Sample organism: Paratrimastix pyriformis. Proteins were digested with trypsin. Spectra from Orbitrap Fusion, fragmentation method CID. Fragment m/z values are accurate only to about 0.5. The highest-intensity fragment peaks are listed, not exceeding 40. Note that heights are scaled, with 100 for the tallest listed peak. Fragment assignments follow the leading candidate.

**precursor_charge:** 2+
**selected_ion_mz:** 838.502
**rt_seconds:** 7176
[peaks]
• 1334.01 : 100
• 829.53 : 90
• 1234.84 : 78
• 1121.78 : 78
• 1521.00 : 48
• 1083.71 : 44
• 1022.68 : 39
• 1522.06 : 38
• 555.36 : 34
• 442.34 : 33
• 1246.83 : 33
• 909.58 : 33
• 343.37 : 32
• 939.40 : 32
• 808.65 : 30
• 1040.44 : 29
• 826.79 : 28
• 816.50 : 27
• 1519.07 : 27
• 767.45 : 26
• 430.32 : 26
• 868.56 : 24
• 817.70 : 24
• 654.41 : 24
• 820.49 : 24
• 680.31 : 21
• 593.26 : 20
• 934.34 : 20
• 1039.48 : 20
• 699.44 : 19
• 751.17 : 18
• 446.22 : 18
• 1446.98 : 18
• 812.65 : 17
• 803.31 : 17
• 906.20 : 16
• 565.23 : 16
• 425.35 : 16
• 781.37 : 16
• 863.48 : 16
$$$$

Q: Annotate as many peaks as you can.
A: b1 343.37; y4-NH3 425.35; b2 430.32; y4 442.34; y5 555.36; a3 565.23; b3 593.26; y6 654.41; b4 680.31; y7 767.45; b5 808.65; precursor-H2O++ 829.53; y8 868.56; b6 909.58; b7 1022.68; y10 1083.71; b8 1121.78; b9 1234.84; y11 1246.83; y12 1334.01

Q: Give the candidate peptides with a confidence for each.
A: (+229.16)-LSYSQTLVLPVAR (secure)

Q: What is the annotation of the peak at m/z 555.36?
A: The peak at m/z 555.36 is y5: the last 5 residues (LPVAR), charge 1+.

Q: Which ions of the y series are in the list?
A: y4, y5, y6, y7, y8, y10, y11 and y12.

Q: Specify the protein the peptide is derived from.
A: HECT E3 ubiquitin ligase (PAPYR_11101, A0ABQ8U8Q8), residues 1498 to 1510.

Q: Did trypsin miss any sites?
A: No site was missed.